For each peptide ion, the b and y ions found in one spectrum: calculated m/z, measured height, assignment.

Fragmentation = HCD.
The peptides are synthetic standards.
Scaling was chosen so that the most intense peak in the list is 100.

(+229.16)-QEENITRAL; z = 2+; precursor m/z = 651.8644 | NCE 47
132.102/12 (y1)
203.139/9 (y2)
358.229/57 (b1)
359.240/17 (y3)
460.288/18 (y4)
487.271/52 (b2)
550.799/4 (b7++)
573.372/7 (y5)
616.314/61 (b3)
687.415/17 (y6)
730.357/100 (b4)
816.457/15 (y7)
843.441/12 (b5)
944.489/6 (b6)
945.500/9 (y8)

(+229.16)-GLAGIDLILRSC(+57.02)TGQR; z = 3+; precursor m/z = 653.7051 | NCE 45
175.119/42 (y1)
287.192/23 (b1)
303.178/2 (y2)
360.199/7 (y3)
400.276/27 (b2)
432.709/1 (y7++)
461.247/7 (y4)
471.313/24 (b3)
489.251/3 (y8++)
528.334/58 (b4)
545.793/1 (y9++)
602.335/25 (y10++)
621.277/6 (y5)
626.403/2 (b10++)
641.418/13 (b5)
659.848/1 (y11++)
708.309/23 (y6)
744.901/2 (y13++)
756.445/100 (b6)
780.420/2 (y14++)
800.458/1 (b13++)
869.529/18 (b7)
892.998/2 (b15++)
982.613/5 (b8)
1095.698/2 (b9)

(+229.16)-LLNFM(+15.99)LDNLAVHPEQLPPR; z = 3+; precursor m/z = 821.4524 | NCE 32
175.119/6 (y1)
272.172/2 (y2)
343.254/6 (b1)
369.224/20 (y3)
418.735/7 (y7++)
456.338/6 (b2)
482.309/4 (y4)
487.264/26 (y8++)
536.799/3 (y9++)
570.381/9 (b3)
572.317/9 (y10++)
610.367/7 (y5)
628.859/10 (y11++)
685.881/8 (y12++)
717.450/13 (b4)
739.410/6 (y6)
813.947/11 (b12++)
836.462/100 (y7)
864.485/11 (b5)
926.995/1 (b14++)
973.521/30 (y8)
977.569/4 (b6)
991.024/2 (b15++)
1047.566/3 (b16++)
1072.590/15 (y9)
1092.596/6 (b7)
1143.627/17 (y10)
1144.619/19 (b18++)
1206.639/4 (b8)
1256.711/2 (y11)
1319.723/2 (b9)
1390.760/3 (b10)
1489.829/6 (b11)